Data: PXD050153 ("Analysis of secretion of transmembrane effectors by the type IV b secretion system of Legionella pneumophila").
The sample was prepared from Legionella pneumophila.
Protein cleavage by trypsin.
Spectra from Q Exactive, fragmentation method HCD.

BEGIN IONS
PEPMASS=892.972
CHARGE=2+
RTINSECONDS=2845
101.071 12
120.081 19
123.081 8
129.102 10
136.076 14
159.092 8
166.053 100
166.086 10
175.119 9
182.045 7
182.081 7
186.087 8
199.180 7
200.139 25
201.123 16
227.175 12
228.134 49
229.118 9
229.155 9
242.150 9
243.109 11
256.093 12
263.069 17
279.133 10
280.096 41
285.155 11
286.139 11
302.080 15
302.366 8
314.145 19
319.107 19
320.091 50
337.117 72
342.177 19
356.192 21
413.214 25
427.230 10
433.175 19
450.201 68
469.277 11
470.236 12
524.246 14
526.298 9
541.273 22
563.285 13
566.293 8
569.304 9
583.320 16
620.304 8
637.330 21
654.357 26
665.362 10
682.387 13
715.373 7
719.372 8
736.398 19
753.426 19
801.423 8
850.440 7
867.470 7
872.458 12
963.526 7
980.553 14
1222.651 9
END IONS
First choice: NLNAQIVNLNQIIGNM[Oxidation], 0.99
Calculated mass: 1783.9251 Da
Intensity explained: 74%
Bond coverage: 13 of 15
Precursor neutral mass: 1783.929 Da
Peptide ends: one end was not made by the enzyme
Order not fixed by the main ion series: N1-L2, N10-Q11
Peaks accounted for: 166.053 [y1], 280.096 [y2], 337.117 [y3], 450.201 [y4], 563.285 [y5], 228.134 [b2], 342.177 [b3], 413.214 [b4], 541.273 [b5], 654.357 [b6], 753.426 [b7], 867.470 [b8], 980.553 [b9], 1222.651 [b11], 263.069 [y2-NH3], 319.107 [y3-H2O], 320.091 [y3-NH3], 433.175 [y4-NH3], 524.246 [b5-NH3], 637.330 [b6-NH3], 736.398 [b7-NH3], 850.440 [b8-NH3], 963.526 [b9-NH3], 200.139 [a2], 186.087 [int. NA], 199.180 [int. II-CO], 227.175 [int. II], 242.150 [int. QI], 243.109 [int. NQ], 285.155 [int. IGN], 314.145 [int. NAQ], 356.192 [int. LNQ], 427.230 [int. LNAQ], 469.277 [int. LNQI], 470.236 [int. NLNQ], 101.071 [imm. Q]